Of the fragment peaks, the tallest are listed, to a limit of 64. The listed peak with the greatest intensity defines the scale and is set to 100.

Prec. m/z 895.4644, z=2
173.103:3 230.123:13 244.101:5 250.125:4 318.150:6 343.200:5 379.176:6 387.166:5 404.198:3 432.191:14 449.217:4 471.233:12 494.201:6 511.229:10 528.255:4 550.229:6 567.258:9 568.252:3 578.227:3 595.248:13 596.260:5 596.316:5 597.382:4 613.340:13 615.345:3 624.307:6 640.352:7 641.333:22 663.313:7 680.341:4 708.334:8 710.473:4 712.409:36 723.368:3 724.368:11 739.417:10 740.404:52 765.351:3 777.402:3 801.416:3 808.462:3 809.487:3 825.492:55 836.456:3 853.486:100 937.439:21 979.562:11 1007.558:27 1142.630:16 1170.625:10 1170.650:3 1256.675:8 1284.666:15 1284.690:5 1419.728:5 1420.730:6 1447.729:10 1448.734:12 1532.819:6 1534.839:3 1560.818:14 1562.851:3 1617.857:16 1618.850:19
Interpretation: DQARGLVLPGYNYLGPG
Est. probability: 0.99
Formula: C81H124N22O24
Precursor error: -0.9 ppm
Intensity explained: 77%
Cleavages seen: 11 of 16
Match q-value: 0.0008
Observed mass: 1788.914 Da
Peptide ends: one end was not made by the enzyme
Residues whose order the peaks leave open: D1-R4, P9-G10, P16-G17
Ions assigned: y4 at 343.200 | b4 at 471.233 | b5-NH3 at 511.229 | b5 at 528.255 | int PGYNY at 595.248 | a6 at 613.340 | b6-NH3 at 624.307 | b6 at 641.333 | int PGYNYL at 708.334 | a7 at 712.409 | b7-NH3 at 723.368 | b13(2+) at 724.368 | b7 at 740.404 | a8 at 825.492 | b8-NH3 at 836.456 | b8 at 853.486 | y9 at 937.439 | a10 at 979.562 | b10 at 1007.558 | a11 at 1142.630 | b11 at 1170.625 | a12 at 1256.675 | b12 at 1284.666 | a13 at 1419.728 | a13 isotope at 1420.730 | b13 at 1447.729 | b13 isotope at 1448.734 | a14 at 1532.819 | b14 at 1560.818 | b15 at 1617.857 | b15 isotope at 1618.850

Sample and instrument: Sample details: organism: adeno-associated virus (recombinant vector); strain: AAV serotype 5; material: purified recombinant AAV vector preparation. The digestion used Asp-N. Spectra from timsTOF fleX MALDI-2.